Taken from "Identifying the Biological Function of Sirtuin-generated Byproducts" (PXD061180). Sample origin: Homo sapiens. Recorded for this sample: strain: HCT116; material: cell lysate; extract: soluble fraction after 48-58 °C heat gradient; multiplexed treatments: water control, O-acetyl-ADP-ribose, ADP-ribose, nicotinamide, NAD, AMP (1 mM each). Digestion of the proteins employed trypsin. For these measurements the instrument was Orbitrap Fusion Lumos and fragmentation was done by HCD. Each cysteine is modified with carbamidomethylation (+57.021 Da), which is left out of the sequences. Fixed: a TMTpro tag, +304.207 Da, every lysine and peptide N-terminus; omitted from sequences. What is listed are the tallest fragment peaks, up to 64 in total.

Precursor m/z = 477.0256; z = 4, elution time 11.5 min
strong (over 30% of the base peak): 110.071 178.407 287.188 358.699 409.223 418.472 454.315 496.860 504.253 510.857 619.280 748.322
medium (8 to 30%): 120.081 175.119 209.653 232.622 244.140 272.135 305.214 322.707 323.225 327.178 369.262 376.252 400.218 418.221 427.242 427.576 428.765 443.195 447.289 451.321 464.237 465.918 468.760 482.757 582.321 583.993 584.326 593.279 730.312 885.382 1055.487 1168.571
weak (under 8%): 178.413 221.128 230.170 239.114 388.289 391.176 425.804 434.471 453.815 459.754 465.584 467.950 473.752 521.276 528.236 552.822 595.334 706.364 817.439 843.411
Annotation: 175.119 y1+, 504.253 y4+, 619.280 y5+, 748.322 y6+, 885.382 y7+, 443.195 y7++, 1055.487 y9+, 1168.571 y10+, 369.262 b1++, 425.804 b2++, 454.315 b3++, 510.857 b4++, 467.950 b7+++, 272.135 y2-NH3+, 730.312 y6-H2O+, 110.071 imm(H), 305.214 intact tag
Assignment: KLGIHEDSQNR
Certainty: high
Modified residues: only the fixed ones
Formula: C69[13C]14H139N21[15N]4O25
Theoretical neutral mass: 1904.0725 Da
Precursor mass error: +0.4 ppm
Intensity explained: 44%
Source protein: Heat shock protein HSP 90-alpha (HSP90AA1, P07900)
Residues: 446-456
Taxon: Homo sapiens
Cleavage: one end was not made by the enzyme
Order not fixed by the main ion series: S8-N10